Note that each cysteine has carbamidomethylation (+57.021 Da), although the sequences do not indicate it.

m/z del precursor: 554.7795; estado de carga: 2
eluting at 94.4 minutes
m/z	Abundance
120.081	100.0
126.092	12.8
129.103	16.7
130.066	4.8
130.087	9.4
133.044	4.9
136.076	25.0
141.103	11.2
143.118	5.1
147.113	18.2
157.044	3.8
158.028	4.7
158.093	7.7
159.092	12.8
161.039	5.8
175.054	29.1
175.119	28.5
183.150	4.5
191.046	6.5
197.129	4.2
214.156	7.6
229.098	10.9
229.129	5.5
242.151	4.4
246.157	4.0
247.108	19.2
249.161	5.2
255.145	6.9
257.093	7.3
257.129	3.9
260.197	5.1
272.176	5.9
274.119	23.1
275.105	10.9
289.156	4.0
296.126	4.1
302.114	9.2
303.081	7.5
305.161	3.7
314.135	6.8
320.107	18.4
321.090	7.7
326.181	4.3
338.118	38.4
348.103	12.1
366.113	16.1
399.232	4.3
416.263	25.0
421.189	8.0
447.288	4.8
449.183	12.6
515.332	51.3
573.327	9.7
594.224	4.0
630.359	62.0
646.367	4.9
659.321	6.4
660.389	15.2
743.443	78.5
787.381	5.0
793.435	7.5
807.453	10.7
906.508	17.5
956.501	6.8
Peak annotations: 175.119 is y1 +R, 246.157 is y2 +A, 416.263 is y4 +GL, 515.332 is y5 +V, 630.359 is y6 +D, 743.443 is y7 +L, 906.508 is y8 +Y, 366.113 is b2 +[+42.0106]-CY, 594.224 is b4 +LD, 158.093 is y1-NH3, 229.129 is y2-NH3, 348.103 is b2-H2O, 175.054 is a1, 338.118 is a2, 242.151 is internal GLA, 133.044 is imm. C(cam), 136.076 is imm. Y
Putative peptide: [+42.0106]-CYLDVGLAR 90%
Monoisotopic mass: 1107.5383 Da | Bond coverage: 7 of 8 | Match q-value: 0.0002 | Residues whose order the peaks leave open: G6-L7

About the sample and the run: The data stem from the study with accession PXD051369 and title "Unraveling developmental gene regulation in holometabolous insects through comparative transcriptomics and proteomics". The biological source of the sample is Bombyx mori. The peptides come from proteins digested with trypsin. The instrument was Orbitrap Exploris 480, and the fragmentation method was HCD.